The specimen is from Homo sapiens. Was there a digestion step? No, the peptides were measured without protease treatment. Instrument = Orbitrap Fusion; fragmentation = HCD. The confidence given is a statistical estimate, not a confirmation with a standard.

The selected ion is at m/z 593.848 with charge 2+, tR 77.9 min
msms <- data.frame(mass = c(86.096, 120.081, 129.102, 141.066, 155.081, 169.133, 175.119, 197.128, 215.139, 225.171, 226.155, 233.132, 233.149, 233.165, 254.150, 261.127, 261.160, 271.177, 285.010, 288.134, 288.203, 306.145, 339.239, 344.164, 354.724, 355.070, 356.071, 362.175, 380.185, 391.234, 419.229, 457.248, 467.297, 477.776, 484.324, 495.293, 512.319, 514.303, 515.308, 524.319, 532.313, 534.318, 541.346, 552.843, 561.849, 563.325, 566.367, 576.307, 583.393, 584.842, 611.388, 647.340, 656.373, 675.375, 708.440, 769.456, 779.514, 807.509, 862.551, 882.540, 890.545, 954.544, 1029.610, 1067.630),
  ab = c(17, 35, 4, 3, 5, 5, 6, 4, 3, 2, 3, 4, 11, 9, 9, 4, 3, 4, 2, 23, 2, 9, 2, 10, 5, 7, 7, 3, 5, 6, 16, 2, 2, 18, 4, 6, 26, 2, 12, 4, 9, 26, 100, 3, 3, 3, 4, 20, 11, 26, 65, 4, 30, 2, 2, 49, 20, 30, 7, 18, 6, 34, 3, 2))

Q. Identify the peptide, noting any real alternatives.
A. RLLEVPVM[+15.9949]LT
Estimated confidence: confident, 99%

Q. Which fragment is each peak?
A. 611.388 b5 | 954.544 b8 | 807.509 b7 | 512.319 b4 | 534.318 b9++ | 584.842 p-H2O++ | 576.307 y5 | 779.514 a7 | 477.776 b8++ | 86.096 imm. L/I | 233.149 y2 | 583.393 a5 | 344.164 internal-PVM[+15.9949] | 890.545 b8-CH4SO | 495.293 b4-NH3 | 380.185 y3 | 354.724 b6++ | 484.324 a4 | 561.849 p-CH4SO++ | 215.139 y2-H2O | 362.175 y3-H2O | 457.248 internal-PVM[+15.9949]L | 675.375 y6 | 708.440 b6 | 1067.630 b9

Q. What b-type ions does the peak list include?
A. b4, b5, b6, b7, b8 and b9.

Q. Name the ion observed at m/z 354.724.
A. m/z 354.724 is identified as b6++, representing the first 6 residues (RLLEVP), charge 2+.